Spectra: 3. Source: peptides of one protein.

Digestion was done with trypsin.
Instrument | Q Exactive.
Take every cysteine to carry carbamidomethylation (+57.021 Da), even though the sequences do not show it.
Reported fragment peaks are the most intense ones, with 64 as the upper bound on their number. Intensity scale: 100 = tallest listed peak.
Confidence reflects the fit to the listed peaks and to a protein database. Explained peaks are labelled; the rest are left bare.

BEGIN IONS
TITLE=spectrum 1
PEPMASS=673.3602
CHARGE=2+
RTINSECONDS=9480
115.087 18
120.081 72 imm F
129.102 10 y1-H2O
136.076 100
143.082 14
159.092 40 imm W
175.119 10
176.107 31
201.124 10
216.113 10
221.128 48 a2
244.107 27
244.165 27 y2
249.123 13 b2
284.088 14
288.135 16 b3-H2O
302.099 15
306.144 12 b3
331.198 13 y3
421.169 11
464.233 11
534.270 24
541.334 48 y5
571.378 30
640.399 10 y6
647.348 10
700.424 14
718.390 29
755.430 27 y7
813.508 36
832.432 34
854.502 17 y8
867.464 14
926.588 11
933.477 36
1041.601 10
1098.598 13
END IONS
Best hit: FTGWVDVPLSPK
Probability: 0.99
Likely also present: EGDLTNALDMIR, charge 2, m/z 674.33; its peaks: y1 at 175.119, b3 at 302.099, y4 at 534.270, y6 at 718.390, y7 at 832.432, y8 at 933.477

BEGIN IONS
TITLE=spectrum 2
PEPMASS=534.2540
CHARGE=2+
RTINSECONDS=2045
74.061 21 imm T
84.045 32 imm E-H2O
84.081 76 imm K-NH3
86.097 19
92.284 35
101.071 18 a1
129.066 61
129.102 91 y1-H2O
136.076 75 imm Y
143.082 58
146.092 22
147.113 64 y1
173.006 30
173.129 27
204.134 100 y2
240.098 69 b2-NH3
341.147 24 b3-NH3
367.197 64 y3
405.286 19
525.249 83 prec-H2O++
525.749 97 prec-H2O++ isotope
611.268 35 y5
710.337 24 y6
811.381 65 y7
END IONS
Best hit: QQTVDEYGK
Probability: 0.99

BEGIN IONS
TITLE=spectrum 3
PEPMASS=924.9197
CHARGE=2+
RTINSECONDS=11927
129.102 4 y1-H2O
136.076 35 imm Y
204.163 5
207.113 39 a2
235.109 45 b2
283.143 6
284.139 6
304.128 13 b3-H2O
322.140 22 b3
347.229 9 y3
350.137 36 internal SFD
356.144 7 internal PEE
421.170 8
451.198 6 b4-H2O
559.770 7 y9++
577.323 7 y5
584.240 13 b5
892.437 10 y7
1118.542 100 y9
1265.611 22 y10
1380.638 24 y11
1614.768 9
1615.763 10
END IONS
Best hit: YASFDFPEEWTESLK
Probability: 0.99

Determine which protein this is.
Phosphoglycerate mutase (PGAM2, B8BZ70, Thalassiosira pseudonana).

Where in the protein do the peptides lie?
FTGWVDVPLSPK (56-67), QQTVDEYGK (135-143), YASFDFPEEWTESLK (174-188).

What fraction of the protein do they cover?
36 of its 290 residues (12%).